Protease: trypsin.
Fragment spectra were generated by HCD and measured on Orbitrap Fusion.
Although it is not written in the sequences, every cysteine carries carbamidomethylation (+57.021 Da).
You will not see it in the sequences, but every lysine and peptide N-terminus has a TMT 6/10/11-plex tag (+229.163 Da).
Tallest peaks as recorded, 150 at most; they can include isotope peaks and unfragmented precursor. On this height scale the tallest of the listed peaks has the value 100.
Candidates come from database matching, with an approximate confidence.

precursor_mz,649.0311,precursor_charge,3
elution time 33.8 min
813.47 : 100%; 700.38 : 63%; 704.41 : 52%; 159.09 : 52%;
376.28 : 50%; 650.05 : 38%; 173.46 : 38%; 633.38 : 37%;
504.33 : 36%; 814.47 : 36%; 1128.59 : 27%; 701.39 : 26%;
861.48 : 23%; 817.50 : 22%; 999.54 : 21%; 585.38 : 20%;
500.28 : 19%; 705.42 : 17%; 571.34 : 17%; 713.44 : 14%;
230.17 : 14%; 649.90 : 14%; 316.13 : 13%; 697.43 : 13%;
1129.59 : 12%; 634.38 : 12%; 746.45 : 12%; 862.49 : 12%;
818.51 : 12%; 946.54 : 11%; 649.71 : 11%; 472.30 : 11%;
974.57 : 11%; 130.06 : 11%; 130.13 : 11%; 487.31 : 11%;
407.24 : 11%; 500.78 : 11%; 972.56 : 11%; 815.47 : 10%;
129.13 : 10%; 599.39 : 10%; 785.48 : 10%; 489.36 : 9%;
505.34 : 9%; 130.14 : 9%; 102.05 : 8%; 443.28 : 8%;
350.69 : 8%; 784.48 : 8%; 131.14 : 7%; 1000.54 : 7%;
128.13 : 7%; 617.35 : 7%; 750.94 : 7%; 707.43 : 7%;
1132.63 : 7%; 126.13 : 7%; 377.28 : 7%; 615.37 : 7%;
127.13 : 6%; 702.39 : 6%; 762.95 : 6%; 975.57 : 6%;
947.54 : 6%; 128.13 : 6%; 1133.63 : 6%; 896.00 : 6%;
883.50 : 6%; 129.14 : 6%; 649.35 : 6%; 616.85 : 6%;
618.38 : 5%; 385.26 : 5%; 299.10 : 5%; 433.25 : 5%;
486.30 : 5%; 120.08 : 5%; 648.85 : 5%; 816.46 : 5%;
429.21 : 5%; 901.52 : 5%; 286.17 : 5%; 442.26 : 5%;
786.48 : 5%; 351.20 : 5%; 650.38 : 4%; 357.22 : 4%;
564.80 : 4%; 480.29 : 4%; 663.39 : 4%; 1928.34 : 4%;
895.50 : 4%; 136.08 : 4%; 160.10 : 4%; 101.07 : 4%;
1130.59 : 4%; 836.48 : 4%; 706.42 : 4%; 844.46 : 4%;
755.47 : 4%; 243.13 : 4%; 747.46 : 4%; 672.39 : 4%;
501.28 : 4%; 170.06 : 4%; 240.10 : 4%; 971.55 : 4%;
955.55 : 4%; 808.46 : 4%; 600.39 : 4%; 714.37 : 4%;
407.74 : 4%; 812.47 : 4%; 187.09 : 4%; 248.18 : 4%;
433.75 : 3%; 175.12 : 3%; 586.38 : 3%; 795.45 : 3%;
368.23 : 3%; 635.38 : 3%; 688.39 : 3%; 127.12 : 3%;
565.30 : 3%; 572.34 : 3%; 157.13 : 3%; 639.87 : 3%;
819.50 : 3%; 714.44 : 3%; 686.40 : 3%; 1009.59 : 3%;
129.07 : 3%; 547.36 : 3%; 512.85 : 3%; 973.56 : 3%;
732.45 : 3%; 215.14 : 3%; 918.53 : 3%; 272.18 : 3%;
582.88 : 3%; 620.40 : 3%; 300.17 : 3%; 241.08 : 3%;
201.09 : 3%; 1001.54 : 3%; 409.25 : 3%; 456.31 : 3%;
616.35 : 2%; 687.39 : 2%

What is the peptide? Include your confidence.
AAAQELWELAEQK, probability 99%

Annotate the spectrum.
b6 813.47 | b5 700.38 | y4 704.41 | immonium W 159.09 | y1 376.28 | y3 633.38 | y2 504.33 | b6 M+1 814.47 | b8 1128.59 | b5 M+1 701.39 | y5 817.50 | b7 999.54 | y4 M+1 705.42 | b4 571.34 | whole tag 230.17 | internal WE 316.13 | b8 M+1 1129.59 | y3 M+1 634.38 | y5 M+1 818.51 | y6 946.54 | reporter ion 130.13 | y2-NH3 487.31 | b6 M+2 815.47 | reporter ion 129.13 | a6 785.48 | y2 M+1 505.34 | reporter ion 130.14 | immonium E 102.05 | b3 443.28 | reporter ion 131.14 | b7 M+1 1000.54 | reporter ion 128.13 | y7 1132.63 | reporter ion 126.13 | y1 M+1 377.28 | y3-H2O 615.37 | reporter ion 127.13 | b5 M+2 702.39 | y6 M+1 947.54 | reporter ion 128.13 | y7 M+1 1133.63 | reporter ion 129.14 | internal ELW 429.21 | a6 M+1 786.48 | immonium W M+1 160.10 | immonium Q 101.07 | b8 M+2 1130.59 | y4 M+2 706.42 | internal EL 243.13 | a5 672.39 | a7 971.55 | b6-H2O 795.45 | y3 M+2 635.38 | reporter ion 127.12 | b4 M+1 572.34 | y4-H2O 686.40 | internal EL-CO 215.14 | internal LW-CO 272.18 | internal LW 300.17 | internal AE 201.09 | b7 M+2 1001.54 | y5^2 409.25 | y3-NH3 616.35 | y4-NH3 687.39

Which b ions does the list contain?
b3, b4, b5, b6, b7 and b8.

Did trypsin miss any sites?
No.

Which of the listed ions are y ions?
y1, y2, y3, y4, y5, y6 and y7.